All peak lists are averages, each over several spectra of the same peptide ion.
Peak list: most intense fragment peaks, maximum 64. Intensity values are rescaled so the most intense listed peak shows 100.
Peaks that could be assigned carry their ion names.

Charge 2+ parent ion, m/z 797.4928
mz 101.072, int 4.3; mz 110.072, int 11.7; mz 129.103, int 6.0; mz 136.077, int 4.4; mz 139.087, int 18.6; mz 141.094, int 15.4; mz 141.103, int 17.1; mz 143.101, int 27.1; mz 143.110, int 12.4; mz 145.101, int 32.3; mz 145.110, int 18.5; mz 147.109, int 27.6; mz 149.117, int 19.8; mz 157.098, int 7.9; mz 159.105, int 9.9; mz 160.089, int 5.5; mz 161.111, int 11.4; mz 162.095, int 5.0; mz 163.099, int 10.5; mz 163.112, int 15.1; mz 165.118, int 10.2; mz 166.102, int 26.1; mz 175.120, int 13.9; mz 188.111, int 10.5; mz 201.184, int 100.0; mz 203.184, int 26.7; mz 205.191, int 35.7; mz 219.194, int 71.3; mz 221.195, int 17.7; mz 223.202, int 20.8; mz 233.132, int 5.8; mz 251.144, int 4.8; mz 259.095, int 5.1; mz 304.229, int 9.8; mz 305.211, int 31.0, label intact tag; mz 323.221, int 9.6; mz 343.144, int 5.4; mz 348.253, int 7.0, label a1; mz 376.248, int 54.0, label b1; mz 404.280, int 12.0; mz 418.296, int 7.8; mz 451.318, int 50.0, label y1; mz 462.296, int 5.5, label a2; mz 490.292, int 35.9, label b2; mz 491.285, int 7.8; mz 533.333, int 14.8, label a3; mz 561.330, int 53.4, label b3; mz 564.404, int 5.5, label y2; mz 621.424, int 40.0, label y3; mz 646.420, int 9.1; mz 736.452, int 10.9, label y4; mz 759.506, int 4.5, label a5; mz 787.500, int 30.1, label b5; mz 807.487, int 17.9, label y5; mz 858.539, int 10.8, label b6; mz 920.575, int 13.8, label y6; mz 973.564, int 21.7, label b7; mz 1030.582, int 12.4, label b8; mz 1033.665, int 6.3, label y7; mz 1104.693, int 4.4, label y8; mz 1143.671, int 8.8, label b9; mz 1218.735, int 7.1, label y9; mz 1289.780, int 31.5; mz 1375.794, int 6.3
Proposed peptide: [iTRAQ8plex]-ANALLADGLK[iTRAQ8plex]
Assignment confidence: 0.99
Lower-ranked matches: none found
Mods: an iTRAQ 8-plex tag on the N-terminus and an iTRAQ 8-plex tag on K10
Elemental formula: C57[13C]14H124N18[15N]2O20
Bonds covered: 9 of 9
Protein: Phosphoglucomutase (pgm, P36938)
Residues whose order the peaks leave open: none

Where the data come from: Taxonomy: Escherichia coli. MS2 fragmentation method: HCD.